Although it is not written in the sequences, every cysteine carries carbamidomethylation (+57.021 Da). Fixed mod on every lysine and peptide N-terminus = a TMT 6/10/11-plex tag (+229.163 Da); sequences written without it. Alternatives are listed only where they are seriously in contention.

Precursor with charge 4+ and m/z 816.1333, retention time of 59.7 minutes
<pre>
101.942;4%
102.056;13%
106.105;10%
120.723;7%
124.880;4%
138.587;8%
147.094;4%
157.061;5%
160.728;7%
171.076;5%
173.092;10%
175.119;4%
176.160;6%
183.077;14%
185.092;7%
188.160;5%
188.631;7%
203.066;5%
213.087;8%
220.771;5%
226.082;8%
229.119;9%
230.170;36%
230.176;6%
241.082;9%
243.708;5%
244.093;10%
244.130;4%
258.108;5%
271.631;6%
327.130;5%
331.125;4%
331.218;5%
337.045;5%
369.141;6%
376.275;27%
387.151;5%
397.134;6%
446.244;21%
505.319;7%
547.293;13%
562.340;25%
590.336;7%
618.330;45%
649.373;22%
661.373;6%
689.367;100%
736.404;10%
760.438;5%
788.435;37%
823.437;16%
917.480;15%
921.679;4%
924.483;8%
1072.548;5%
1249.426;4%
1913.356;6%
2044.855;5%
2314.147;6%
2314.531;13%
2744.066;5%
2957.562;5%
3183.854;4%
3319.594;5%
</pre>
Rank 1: TDTAAVEATEENSNETTSDAATSSSGEK
Estimated probability: 99%
Mods: only the fixed ones
Formula: C124[13C]8H215N33[15N]2O60
Mass error: -0.5 ppm
Share of listed intensity explained: 68%
Cleavages seen: 14 of 27
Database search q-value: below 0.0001
Measured neutral mass: 3260.504 Da
Residues the ladder does not order: A8-A21
Labelled peaks: 376.275 is y1, 505.319 is y2, 562.340 is y3, 649.373 is y4, 736.404 is y5, 823.437 is y6, 924.483 is y7, 331.218 is b1, 446.244 is b2, 547.293 is b3, 618.330 is b4, 689.367 is b5, 788.435 is b6, 917.480 is b7, 590.336 is a4, 661.373 is a5, 760.438 is a6, 173.092 is TA internal, 203.066 is SD internal, 226.082 is EN-H2O internal, 229.119 is VE internal, 244.093 is EN internal, 244.130 is TAA internal, 258.108 is DAA internal, 331.125 is ENS internal, 102.056 is immonium E, 230.170 is intact tag

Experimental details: The sample was sourced from Drosophila melanogaster. Sample details: material: whole embryos; time: 3-5 h after egg laying (post-MZT); extract: iPOND streptavidin pull-down of EdU-labelled nascent chromatin; multiplexed conditions: EdU pulse and thymidine chase replicates. Digested with trypsin. The fragments were produced by HCD.